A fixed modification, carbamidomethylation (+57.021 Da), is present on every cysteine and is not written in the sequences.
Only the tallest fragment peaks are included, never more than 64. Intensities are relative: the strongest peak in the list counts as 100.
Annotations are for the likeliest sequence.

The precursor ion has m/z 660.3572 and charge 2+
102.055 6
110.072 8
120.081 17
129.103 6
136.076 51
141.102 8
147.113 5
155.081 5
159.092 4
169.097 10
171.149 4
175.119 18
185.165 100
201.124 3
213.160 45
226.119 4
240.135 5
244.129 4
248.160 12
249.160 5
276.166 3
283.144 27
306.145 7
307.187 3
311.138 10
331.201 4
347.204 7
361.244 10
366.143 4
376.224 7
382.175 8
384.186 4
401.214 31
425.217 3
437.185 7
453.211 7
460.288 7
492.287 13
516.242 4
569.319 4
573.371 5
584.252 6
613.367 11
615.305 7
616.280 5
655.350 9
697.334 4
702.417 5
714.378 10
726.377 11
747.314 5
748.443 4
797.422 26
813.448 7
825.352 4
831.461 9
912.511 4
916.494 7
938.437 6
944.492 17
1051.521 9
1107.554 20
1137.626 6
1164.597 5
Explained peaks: y1 at 147.113, y2 at 248.160, y3 at 361.244, y4 at 492.287, y5 at 655.350, y7 at 797.422, y8 at 944.492, y9 at 1107.554, b2 at 213.160, b3 at 376.224, y1-H2O at 129.103, a2 at 185.165, internal YF-CO at 283.144, internal AAY at 306.145, internal YF at 311.138, internal YFA at 382.175, internal AAYM at 437.185, internal YFAA at 453.211, immonium F at 120.081, immonium Y at 136.076
ID: VIYFAAYMITK, confident, 99%
Formula: C65H98N12O15S
Explained intensity: 58%
Cleavages seen: 8 of 10
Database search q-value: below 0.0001
Protein: DNA-directed RNA polymerase subunit beta' (rpoC, Q0RRS9)
Location: 128-138
Organism: Frankia alni
Neutral mass: 1318.700 Da
Stretches of unproven order: V1-I2

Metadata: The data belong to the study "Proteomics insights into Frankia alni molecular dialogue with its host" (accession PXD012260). The sample derives from Frankia alni ACN14a. Recorded for this sample: strain: ACN14a. Digest: trypsin. Measurements were performed with Q Exactive as the instrument.